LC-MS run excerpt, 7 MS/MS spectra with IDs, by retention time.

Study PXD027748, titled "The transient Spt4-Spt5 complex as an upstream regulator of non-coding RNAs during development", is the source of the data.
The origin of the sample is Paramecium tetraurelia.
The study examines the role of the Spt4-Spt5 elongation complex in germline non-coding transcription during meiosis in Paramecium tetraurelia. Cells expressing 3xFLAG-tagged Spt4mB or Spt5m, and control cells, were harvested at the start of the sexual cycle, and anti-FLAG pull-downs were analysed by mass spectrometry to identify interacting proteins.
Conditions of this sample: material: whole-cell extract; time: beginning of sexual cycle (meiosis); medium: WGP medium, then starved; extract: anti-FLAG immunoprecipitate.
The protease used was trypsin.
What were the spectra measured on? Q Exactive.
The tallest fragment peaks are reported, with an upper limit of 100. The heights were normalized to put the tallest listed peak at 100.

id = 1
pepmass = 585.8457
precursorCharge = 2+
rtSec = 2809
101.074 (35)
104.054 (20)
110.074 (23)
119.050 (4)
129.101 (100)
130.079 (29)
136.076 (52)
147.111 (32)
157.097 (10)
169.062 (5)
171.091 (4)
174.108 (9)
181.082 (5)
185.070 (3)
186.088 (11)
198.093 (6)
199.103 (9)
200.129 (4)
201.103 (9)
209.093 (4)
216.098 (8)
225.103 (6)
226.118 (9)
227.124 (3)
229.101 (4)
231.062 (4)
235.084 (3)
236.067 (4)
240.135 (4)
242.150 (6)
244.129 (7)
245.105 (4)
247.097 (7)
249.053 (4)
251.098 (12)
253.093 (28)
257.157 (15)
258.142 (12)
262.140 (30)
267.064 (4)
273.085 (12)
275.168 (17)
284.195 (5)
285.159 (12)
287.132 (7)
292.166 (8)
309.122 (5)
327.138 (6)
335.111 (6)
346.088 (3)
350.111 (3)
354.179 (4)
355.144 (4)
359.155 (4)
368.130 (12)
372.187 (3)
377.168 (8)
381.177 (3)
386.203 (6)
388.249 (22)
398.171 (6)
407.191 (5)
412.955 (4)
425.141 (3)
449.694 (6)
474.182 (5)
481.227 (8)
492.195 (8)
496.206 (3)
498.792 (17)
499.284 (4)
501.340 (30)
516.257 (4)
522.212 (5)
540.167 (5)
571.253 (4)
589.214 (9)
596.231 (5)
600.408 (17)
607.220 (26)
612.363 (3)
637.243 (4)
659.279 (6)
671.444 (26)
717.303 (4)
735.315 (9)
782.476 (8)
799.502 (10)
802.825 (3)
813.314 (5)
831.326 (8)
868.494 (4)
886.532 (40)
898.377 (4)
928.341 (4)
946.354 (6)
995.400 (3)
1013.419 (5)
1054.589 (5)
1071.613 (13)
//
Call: VGQSQAVLLQK
Match confidence: firm
PTMs: none
Theoretical neutral mass: 1169.6768 Da
Matched intensity: 40%
Fragment matches: 129.101 a2+, 147.111 y1+, 157.097 b2+, 257.157 a3+, 258.142 y2-NH3+, 275.168 y2+, 284.195 internal-AVL, 285.159 b3+, 287.132 internal-SQA, 354.179 b4-H2O+, 372.187 b4+, 386.203 internal-SQAV, 388.249 y3+, 498.792 y9-H2O++, 499.284 y9-NH3++, 501.340 y4+, 600.408 y5+, 671.444 y6+, 782.476 y7-NH3+, 799.502 y7+, 886.532 y8+, 1054.589 y10-NH3+, 1071.613 y10+

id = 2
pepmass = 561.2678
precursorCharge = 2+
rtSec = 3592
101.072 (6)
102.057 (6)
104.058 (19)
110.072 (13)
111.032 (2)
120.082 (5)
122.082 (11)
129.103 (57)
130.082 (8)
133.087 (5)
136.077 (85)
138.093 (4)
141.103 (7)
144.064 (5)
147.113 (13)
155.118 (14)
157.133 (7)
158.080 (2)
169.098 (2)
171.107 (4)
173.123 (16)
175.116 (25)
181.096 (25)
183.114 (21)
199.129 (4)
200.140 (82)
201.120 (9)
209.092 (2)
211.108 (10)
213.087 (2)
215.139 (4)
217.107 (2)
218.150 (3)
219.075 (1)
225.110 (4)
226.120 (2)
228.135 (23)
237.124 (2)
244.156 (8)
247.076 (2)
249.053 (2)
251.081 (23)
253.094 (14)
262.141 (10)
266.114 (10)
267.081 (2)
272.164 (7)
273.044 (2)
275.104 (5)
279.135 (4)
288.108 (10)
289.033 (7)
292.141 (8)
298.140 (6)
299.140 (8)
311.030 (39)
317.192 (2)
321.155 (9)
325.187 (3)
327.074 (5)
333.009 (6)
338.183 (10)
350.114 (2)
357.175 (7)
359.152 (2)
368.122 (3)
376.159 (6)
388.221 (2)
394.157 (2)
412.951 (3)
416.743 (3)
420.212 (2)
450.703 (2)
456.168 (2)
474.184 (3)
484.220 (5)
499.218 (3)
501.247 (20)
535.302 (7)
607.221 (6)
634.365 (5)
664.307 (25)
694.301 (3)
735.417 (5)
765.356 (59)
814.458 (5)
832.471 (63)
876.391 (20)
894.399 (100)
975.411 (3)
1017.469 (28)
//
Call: NLETYYYR
Match confidence: firm
PTMs: none
Theoretical neutral mass: 1120.5189 Da
Matched intensity: 43%
Fragment matches: 136.077 imm. Y, 175.116 y1+, 200.140 a2+, 211.108 b2-NH3+, 228.135 b2+, 321.155 y2-NH3+, 338.183 y2+, 357.175 b3+, 484.220 y3-NH3+, 501.247 y3+, 664.307 y4+, 765.356 y5+, 876.391 y6-H2O+, 894.399 y6+

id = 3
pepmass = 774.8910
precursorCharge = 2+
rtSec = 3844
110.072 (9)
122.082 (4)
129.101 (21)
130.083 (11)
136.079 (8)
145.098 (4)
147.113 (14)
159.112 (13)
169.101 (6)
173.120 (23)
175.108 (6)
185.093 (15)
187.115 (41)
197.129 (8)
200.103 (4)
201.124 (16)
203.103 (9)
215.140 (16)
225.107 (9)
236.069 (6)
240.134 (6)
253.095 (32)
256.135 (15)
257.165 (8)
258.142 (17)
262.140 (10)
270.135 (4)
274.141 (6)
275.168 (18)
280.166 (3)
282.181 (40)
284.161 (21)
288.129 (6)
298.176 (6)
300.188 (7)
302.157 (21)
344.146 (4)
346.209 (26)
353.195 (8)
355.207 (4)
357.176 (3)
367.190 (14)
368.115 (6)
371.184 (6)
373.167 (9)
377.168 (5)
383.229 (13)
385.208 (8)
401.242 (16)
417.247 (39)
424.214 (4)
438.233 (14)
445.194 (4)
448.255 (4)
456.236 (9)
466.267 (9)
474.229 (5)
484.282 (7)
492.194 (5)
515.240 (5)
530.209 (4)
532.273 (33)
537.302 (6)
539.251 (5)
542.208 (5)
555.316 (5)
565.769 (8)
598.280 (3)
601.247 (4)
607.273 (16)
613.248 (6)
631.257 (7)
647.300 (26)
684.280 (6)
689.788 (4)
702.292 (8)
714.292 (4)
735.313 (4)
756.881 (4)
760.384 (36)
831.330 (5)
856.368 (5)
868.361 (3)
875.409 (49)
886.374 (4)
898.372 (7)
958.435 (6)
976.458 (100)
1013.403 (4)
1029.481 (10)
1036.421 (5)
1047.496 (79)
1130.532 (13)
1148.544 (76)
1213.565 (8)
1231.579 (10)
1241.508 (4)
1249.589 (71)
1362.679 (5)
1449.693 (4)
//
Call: VSITTATDLDDAAQK
Match confidence: firm
PTMs: none
Theoretical neutral mass: 1547.7679 Da
Matched intensity: 63%
Fragment matches: 129.101 y1-H2O+, 147.113 y1+, 159.112 a2+, 175.108 internal-TT-CO, 185.093 internal-TT-H2O, 197.129 internal-IT-H2O, 200.103 internal-AQ, 201.124 internal-SI, 203.103 internal-TT, 215.140 internal-IT, 258.142 y2-NH3+, 274.141 internal-TTA, 275.168 y2+, 282.181 b3-H2O+, 300.188 b3+, 344.146 internal-DLD, 346.209 y3+, 383.229 b4-H2O+, 401.242 b4+, 417.247 y4+, 445.194 internal-TDLD, 484.282 b5-H2O+, 515.240 y5-NH3+, 532.273 y5+, 555.316 b6-H2O+, 565.769 y11-H2O++, 647.300 y6+, 760.384 y7+, 875.409 y8+, 958.435 y9-H2O+, 976.458 y9+, 1029.481 y10-H2O+, 1047.496 y10+, 1130.532 y11-H2O+, 1148.544 y11+, 1231.579 y12-H2O+, 1249.589 y12+, 1362.679 y13+, 1449.693 y14+

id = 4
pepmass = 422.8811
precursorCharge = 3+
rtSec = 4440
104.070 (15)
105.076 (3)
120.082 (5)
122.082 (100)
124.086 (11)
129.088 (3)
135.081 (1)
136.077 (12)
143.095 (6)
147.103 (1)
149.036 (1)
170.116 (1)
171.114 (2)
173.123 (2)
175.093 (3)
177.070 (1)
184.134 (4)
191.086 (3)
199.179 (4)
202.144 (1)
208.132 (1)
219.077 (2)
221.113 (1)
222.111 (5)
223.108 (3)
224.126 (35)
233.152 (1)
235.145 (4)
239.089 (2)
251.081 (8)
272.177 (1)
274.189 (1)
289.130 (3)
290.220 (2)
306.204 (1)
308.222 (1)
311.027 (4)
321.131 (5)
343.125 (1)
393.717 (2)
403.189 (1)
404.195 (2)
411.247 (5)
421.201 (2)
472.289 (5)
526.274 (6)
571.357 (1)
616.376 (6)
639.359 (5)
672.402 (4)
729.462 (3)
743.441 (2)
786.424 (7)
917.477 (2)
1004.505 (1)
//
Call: VYSMFIDHVR
Match confidence: firm
PTMs: none
Theoretical neutral mass: 1265.6227 Da
Matched intensity: 16%
Fragment matches: 120.082 imm. F, 136.077 imm. Y, 235.145 a2+, 274.189 y2+, 393.717 y6++, 411.247 y3+, 526.274 y4+, 639.359 y5+, 786.424 y6+, 917.477 y7+, 1004.505 y8+

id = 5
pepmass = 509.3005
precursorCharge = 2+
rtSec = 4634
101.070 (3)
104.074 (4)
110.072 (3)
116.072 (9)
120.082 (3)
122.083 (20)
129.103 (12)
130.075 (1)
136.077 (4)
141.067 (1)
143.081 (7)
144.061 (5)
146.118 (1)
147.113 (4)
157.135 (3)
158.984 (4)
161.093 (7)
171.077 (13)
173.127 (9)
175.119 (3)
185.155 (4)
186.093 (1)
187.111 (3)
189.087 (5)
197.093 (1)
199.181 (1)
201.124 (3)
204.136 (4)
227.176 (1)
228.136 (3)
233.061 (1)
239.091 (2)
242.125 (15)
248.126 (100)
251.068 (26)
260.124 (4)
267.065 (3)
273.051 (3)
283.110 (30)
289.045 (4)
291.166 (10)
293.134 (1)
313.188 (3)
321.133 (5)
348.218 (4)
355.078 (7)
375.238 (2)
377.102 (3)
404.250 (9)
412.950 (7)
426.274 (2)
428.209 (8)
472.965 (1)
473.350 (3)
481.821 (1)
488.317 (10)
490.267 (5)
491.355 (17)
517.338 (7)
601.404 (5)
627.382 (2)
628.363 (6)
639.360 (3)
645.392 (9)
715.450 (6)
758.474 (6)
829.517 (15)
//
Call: STALQILSGK
Match confidence: firm
PTMs: none
Theoretical neutral mass: 1016.5866 Da
Matched intensity: 25%
Fragment matches: 101.070 imm. Q, 129.103 y1-H2O+, 147.113 y1+, 161.093 a2+, 171.077 b2-H2O+, 187.111 y2-NH3+, 189.087 b2+, 204.136 y2+, 260.124 b3+, 291.166 y3+, 313.188 internal-ALQ, 404.250 y4+, 426.274 internal-ALQI, 517.338 y5+, 627.382 y6-H2O+, 628.363 y6-NH3+, 645.392 y6+, 758.474 y7+, 829.517 y8+

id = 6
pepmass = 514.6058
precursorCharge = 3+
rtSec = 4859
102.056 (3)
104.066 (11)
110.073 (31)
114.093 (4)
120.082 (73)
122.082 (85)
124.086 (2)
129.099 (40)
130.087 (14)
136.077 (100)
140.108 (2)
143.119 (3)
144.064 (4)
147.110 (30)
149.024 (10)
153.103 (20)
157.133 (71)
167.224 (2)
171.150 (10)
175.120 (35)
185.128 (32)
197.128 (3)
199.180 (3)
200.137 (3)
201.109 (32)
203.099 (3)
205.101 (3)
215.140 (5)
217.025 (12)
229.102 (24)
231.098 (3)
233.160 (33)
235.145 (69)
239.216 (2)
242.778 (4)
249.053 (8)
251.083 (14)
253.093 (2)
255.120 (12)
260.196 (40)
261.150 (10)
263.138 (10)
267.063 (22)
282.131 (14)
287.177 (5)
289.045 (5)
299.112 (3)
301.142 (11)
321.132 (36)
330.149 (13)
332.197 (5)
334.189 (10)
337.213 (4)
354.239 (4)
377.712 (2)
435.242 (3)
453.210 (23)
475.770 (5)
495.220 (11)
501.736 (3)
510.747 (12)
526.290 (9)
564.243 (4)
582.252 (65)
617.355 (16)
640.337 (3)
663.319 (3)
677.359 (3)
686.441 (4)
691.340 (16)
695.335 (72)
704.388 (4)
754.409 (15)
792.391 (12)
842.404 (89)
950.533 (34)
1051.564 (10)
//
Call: YVPMTPVHIEDLK
Match confidence: firm
PTMs: none
Theoretical neutral mass: 1540.7960 Da
Matched intensity: 31%
Fragment matches: 102.056 imm. E, 110.073 imm. H, 130.087 y1-NH3+, 136.077 imm. Y, 147.110 y1+, 235.145 a2+, 260.196 y2+, 263.138 b2+, 330.149 internal-PMT, 332.197 a3+, 334.189 internal-PVH, 377.712 y6++, 475.770 y8++, 495.220 internal-HIED, 526.290 y9++, 617.355 y5+, 640.337 y11++, 691.340 internal-PVHIED, 754.409 y6+, 950.533 y8+, 1051.564 y9+
Probable co-eluting peptide: ALFLEYDR (2+), giving 175.120 y1+, 185.128 b2+, 453.210 y3+, 582.252 y4+, 695.335 y5+, 842.404 y6+

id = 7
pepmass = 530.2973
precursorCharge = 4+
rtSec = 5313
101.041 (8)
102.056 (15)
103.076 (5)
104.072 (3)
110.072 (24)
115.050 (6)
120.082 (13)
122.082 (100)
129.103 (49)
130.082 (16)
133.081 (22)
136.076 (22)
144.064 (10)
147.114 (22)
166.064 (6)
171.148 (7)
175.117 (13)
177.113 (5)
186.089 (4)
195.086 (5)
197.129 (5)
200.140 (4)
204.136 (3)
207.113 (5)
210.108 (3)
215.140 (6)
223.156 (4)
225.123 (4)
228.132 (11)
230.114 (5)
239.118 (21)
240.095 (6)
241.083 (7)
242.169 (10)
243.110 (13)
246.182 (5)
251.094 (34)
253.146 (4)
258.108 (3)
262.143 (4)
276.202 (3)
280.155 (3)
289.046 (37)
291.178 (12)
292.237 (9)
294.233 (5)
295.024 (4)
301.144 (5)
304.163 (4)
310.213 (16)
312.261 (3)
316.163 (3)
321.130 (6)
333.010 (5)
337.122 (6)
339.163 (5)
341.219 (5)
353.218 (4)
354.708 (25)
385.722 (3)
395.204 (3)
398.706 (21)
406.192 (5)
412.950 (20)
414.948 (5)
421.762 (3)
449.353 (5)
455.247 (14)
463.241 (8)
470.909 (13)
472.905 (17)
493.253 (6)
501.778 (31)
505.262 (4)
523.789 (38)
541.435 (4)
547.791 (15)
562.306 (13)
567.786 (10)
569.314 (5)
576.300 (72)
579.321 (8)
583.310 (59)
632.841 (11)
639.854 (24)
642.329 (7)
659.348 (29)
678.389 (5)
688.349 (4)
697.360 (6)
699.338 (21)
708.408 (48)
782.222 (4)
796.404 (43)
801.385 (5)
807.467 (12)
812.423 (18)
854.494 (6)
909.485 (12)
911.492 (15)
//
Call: LKLQLEELGGQIHQNIER
Match confidence: firm
PTMs: none
Theoretical neutral mass: 2117.1593 Da
Matched intensity: 26%
Source protein: Uncharacterized protein (GSPATT00014527001, A0D964)
Fragment matches: 102.056 imm. E, 110.072 imm. H, 175.117 y1+, 228.132 internal-LGG, 242.169 b4++, 243.110 internal-GGQ, 304.163 y2+, 398.706 y6++, 455.247 y7++, 493.253 internal-IHQN, 547.791 y9++, 567.786 y10-NH3++, 576.300 y10++, 632.841 y11++, 642.329 y5-NH3+, 659.348 y5+, 688.349 y12-H2O++, 697.360 y12++, 796.404 y6+, 854.494 b7+, 909.485 y7+